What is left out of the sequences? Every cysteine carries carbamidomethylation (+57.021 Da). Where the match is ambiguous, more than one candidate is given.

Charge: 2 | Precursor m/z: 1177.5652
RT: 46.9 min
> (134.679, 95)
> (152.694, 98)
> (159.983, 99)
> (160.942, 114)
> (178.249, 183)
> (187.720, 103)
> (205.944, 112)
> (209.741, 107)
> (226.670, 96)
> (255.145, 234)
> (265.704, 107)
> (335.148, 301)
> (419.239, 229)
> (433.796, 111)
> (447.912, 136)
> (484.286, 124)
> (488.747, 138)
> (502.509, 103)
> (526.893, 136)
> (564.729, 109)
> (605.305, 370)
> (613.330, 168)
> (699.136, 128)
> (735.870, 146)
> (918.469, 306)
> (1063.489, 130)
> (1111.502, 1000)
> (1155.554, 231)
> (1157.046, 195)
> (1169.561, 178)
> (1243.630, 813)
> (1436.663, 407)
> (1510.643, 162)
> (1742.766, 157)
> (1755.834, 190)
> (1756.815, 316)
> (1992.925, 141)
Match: IVRDETGFPLDFETEGEFPR
Estimated confidence: 0.90
Molecular formula: C106H156N26O35 | Precursor error: -2.9 ppm | Residues the ladder does not order: I1-D4, T6-F8, P9-D11, F12-E15, G16-E17, F18-R20
Fragment assignments: y2-NH3 (255.15), y3 (419.24), b4 (484.29), y5 (605.31), b5 (613.33), b8 (918.47), y9 (1111.50), b11 (1243.63), y12 (1436.66)

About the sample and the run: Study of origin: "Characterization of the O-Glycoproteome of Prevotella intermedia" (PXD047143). The sample is from Prevotella intermedia ATCC 25611 = DSM 20706. Conditions of this sample: strain: ATCC 25611. Proteins were digested with trypsin. Analysis was carried out on Orbitrap Fusion Lumos.